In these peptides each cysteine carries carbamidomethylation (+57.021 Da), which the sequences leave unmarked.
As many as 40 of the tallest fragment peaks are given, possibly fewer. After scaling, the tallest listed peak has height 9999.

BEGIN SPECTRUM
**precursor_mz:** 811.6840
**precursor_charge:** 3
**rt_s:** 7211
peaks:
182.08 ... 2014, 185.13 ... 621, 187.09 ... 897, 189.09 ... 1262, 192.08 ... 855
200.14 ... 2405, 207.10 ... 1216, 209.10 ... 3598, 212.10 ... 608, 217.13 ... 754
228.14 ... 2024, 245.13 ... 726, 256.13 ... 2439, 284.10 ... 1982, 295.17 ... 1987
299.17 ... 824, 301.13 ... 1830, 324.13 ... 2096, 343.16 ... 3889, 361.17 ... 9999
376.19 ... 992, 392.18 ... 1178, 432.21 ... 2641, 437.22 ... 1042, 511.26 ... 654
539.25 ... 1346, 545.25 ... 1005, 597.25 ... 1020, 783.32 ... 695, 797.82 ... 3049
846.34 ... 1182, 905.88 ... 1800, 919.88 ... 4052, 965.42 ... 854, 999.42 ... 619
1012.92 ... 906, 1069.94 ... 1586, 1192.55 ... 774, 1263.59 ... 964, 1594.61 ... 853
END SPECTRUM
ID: AHDLCWGEVNHCDPFWNLY (high, 99%)
Modifications: only the fixed ones; Elemental formula: C110H145N29O31S2; Monoisotopic mass: 2432.0103 Da; Error: +8.2 ppm; Bonds covered: 11 of 18; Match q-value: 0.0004; Protein match: Phospholipase A2-like central domain-containing protein (NEMVEDRAFT_v1g148607, A7T773); Location: 42-60; Measured neutral mass: 2432.030 Da; Order taken from the database: A1-H2, G7-D13
Annotation:
182.08: y1+
295.17: y2+
209.10: b2+
324.13: b3+
437.22: b4+
597.25: b5+
783.32: b6+
1594.61: b13+
797.82: b13++
846.34: b14++
919.88: b15++
1012.92: b16++
1069.94: b17++
392.18: y3-NH3+
343.16: internal-EVN
545.25: internal-PFWN

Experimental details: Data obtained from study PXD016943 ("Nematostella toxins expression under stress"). The sample derives from Nematostella vectensis. Sample details: material: whole polyps (3 females pooled); strain: North Carolina population; treatment: control (20 °C, normal conditions). Peptides were generated by digestion with trypsin. Precursors were fragmented using HCD; instrument: Q Exactive.